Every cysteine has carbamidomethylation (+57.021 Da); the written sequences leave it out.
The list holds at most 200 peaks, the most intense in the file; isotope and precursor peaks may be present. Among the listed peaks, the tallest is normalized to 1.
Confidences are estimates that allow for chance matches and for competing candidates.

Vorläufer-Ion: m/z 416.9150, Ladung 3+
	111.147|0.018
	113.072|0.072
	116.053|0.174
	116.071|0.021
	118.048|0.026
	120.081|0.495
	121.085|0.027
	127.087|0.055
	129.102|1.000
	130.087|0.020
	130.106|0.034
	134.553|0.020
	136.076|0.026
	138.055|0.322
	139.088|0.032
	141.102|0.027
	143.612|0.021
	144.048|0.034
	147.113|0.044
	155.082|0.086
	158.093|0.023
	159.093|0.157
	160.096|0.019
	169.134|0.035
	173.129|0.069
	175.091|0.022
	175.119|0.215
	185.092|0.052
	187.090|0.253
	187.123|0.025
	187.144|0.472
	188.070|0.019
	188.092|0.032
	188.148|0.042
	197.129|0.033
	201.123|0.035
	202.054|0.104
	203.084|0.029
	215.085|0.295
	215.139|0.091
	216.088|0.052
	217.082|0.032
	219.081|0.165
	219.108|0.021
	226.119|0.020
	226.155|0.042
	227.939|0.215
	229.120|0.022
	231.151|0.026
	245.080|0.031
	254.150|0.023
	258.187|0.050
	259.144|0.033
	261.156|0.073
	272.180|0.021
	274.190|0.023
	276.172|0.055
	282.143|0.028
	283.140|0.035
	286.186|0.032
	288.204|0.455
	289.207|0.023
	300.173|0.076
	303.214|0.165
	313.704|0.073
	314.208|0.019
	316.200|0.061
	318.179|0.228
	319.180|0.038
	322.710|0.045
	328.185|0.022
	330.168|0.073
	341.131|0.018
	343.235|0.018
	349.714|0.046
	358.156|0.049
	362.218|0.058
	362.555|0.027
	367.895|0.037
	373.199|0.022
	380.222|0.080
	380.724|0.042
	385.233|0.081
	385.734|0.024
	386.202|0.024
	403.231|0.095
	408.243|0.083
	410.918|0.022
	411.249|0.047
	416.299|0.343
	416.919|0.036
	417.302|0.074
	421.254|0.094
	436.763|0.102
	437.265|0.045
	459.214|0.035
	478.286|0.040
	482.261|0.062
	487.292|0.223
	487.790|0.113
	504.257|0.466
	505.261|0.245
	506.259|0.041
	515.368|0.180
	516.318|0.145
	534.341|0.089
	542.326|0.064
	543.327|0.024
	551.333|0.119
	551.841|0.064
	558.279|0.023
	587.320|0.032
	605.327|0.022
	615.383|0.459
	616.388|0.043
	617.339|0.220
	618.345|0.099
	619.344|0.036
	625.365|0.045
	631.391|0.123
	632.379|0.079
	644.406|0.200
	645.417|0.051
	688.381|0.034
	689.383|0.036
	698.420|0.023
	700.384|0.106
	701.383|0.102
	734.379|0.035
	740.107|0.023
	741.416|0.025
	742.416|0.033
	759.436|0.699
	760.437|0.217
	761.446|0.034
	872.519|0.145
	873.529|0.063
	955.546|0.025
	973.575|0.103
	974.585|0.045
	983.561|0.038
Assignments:
759.44 → y6
120.08 → F immonium
487.29 → y8²⁺
760.44 → y6+i
175.12 → y1
644.41 → y5
515.37 → y4
303.21 → y2
872.52 → y7
551.33 → y9²⁺
487.79 → y8²⁺+i
973.58 → y8
436.76 → y7²⁺
380.22 → y6²⁺
330.17 → internal-TLD
313.70 → y5-H2O²⁺
542.33 → y9-H2O²⁺
873.53 → y7+i
276.17 → b2
258.19 → y4²⁺
437.27 → y7²⁺+i
322.71 → y5²⁺
974.59 → y8+i
380.72 → y6²⁺+i
478.29 → y8-H2O²⁺
367.90 → y9³⁺
416.92 → precursor³⁺
734.38 → b6
761.45 → y6+2i
742.42 → y6-NH3
259.14 → b2-NH3
286.19 → y2-NH3
587.32 → b5-H2O
121.09 → F immonium+i
741.42 → y6-H2O
955.55 → y8-H2O
158.09 → y1-NH3
605.33 → b5
410.92 → precursor-H2O³⁺
314.21 → y5-H2O²⁺+i
343.24 → internal-KTL
Peptide call: FKTLDEVIKR
How sure: 99%
Runners-up: none in contention
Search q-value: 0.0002
Precursor neutral mass: 1247.723 Da

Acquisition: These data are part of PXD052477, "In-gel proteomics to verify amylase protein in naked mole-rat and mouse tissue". Organisms in this study: Mus musculus and Heterocephalus glaber. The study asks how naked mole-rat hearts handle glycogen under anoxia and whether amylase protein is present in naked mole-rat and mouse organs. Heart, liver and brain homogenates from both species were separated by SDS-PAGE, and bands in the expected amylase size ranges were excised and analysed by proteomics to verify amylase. The protease here was trypsin. For these measurements the instrument was Orbitrap Exploris 480 and fragmentation was done by HCD.